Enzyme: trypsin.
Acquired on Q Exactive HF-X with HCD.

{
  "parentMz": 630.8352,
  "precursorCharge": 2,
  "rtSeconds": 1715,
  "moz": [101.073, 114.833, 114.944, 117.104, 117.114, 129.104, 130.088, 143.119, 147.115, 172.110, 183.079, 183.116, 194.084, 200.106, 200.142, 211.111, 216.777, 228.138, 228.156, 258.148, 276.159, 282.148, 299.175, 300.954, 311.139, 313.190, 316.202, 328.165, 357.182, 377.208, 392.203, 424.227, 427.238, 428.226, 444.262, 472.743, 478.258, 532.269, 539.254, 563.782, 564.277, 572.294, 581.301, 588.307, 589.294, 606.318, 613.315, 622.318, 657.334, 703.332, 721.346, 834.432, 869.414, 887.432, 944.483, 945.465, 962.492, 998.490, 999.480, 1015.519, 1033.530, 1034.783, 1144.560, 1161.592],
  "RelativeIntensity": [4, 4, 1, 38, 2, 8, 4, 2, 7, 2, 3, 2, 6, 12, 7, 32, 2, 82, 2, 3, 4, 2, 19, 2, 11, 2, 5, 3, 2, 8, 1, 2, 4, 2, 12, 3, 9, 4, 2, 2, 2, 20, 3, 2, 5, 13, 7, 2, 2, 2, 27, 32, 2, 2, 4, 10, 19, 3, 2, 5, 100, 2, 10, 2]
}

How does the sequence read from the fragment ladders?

From precursor m/z 630.8352 and charge 2+, the neutral mass comes to 1259.656 Da.

y-ion ladder, read starting at the C-terminus, from H2O plus a proton (19.018):
y1 147.115: +128.097 = K
y2 276.159: +129.044 = E
y3 377.208: +101.049 = T
y4 478.258: +101.050 = T
y5 606.318: +128.060 = Q
y6 721.346: +115.028 = D
y7 834.432: +113.086 = L/I
y8 962.492: +128.060 = Q
y9 1033.530: +71.038 = A
y10 1161.592: +128.062 = Q
Spacing between the final y ion and MH+: 99.07 = V

For the b series, read from the N-terminus and start from a proton (1.007):
b2 228.138: +227.131 = possibly A + R, or L/I + N, or Q + V (order not shown)
b3 299.175: +71.037 = A
b4 427.238: +128.063 = Q

The matched peptide is VQAQLDQTTEK, calculated mass 1259.636 Da. Caveat: nothing in these steps tells L from I.

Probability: 0.99
Peak annotations: imm. Q (101.073), y1-H2O (129.104), y1-NH3 (130.088), y1 (147.115), int(QA-CO) (172.110), int(QA) (200.106), a2 (200.142), b2-NH3 (211.111), b2 (228.138), y2-H2O (258.148), y2 (276.159), b3-NH3 (282.148), b3 (299.175), int(AQL) (313.190), int(QAQ) (328.165), int(QLD) (357.182), y3 (377.208), b4 (427.238), y8-H2O++ (472.743), y4 (478.258), y10-H2O++ (572.294), y10++ (581.301), y5-H2O (588.307), y5-NH3 (589.294), y5 (606.318), precursor-NH3++ (622.318), y6-H2O (703.332), y6 (721.346), y7 (834.432), y8-H2O (944.483), y8-NH3 (945.465), y8 (962.492), y9-H2O (1015.519), y9 (1033.530), y10-NH3 (1144.560), y10 (1161.592)